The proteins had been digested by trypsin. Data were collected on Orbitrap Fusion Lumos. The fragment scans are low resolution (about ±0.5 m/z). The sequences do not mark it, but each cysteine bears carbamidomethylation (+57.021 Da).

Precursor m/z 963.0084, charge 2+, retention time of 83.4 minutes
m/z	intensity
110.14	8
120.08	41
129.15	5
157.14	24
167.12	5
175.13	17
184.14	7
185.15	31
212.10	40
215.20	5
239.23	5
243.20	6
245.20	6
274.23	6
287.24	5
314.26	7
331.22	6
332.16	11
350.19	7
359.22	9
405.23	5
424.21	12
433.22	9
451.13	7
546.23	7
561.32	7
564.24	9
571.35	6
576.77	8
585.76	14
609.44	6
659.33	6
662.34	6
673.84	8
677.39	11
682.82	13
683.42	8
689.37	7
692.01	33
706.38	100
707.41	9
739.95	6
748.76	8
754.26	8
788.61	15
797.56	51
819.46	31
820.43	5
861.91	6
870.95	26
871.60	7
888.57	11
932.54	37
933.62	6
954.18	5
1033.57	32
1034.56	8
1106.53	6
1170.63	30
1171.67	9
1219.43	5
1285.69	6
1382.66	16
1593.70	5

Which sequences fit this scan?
{"AIFPNPDHTLLPGMFVR": "secure"}

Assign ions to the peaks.
| m/z | ion |
|---|---|
| 110.14 | imm. H |
| 120.08 | imm. F |
| 157.14 | a2 or y1-H2O |
| 167.12 | b2-H2O |
| 175.13 | y1 |
| 185.15 | b2 |
| 274.23 | y2 |
| 314.26 | b3-H2O |
| 332.16 | b3 |
| 576.77 | y10-H2O++ |
| 585.76 | y10++ |
| 609.44 | y5 |
| 682.82 | y12-H2O++ |
| 689.37 | y6-NH3 |
| 692.01 | y12++ |
| 706.38 | y6 |
| 707.41 | y6 iso1 |
| 739.95 | y13-H2O++ |
| 748.76 | y13++ |
| 788.61 | y14-H2O++ |
| 797.56 | y14++ |
| 819.46 | y7 |
| 820.43 | y7 iso1 |
| 861.91 | y15-H2O++ |
| 870.95 | y15++ |
| 932.54 | y8 |
| 933.62 | y8 iso1 |
| 954.18 | precursor-H2O++ |
| 1033.57 | y9 |
| 1034.56 | y9 iso1 |
| 1106.53 | b10 |
| 1170.63 | y10 |
| 1171.67 | y10 iso1 |
| 1285.69 | y11 |
| 1382.66 | y12 |
| 1593.70 | y14 |

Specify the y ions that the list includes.
y1, y2, y5, y6, y7, y8, y9, y10, y11, y12, y13, y14 and y15.

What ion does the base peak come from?
m/z 706.38, ion y6, the last 6 residues (PGMFVR), charge 1+.

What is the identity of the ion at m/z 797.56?
The ion observed at m/z 797.56 is y14++. It represents the last 14 residues (PNPDHTLLPGMFVR), charge 2+.

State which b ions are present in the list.
b2, b3 and b10.